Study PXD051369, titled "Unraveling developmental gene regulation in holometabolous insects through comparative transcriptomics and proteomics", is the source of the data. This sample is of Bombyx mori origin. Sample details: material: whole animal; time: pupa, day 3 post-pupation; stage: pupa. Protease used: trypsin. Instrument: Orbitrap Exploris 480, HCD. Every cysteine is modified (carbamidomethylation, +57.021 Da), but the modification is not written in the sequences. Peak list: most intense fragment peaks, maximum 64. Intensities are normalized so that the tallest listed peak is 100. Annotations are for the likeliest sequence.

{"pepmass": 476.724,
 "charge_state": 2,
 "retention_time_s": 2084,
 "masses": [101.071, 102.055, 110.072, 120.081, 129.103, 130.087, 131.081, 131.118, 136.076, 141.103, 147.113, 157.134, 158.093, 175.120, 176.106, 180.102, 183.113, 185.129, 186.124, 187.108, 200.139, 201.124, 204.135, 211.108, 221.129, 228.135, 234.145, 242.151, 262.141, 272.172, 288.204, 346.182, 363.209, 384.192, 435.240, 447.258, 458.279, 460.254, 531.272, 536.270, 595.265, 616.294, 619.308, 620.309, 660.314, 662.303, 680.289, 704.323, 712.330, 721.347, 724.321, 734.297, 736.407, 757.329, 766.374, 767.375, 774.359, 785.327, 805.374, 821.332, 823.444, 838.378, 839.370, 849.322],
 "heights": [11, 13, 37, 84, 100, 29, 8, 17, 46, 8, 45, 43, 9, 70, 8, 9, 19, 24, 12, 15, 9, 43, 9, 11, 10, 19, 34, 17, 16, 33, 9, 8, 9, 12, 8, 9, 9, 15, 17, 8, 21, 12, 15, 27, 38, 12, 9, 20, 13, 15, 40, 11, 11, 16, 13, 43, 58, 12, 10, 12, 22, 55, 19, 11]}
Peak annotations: 147.113 = y1 +K; 234.145 = y2 +S; 536.270 = y5 +SNT; 724.321 = y7 +GM; 129.103 = y1-H2O; 130.087 = y1-NH3; 211.108 = b2-H2O; 201.124 = a2
First choice: DLGMSNTSK
Match probability: 0.85
Lower-ranked matches: INECM[+15.9949]LR selected as M+1 (0.10)
More than one sequence is compatible with the scan.
PTMs: none
Formula: C37H65N11O16S
Intensity explained: 22%
Bond coverage: 4 of 8
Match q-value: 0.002
Neutral mass: 951.433 Da
Residues whose order the peaks leave open: D1-L2, G3-M4, S5-T7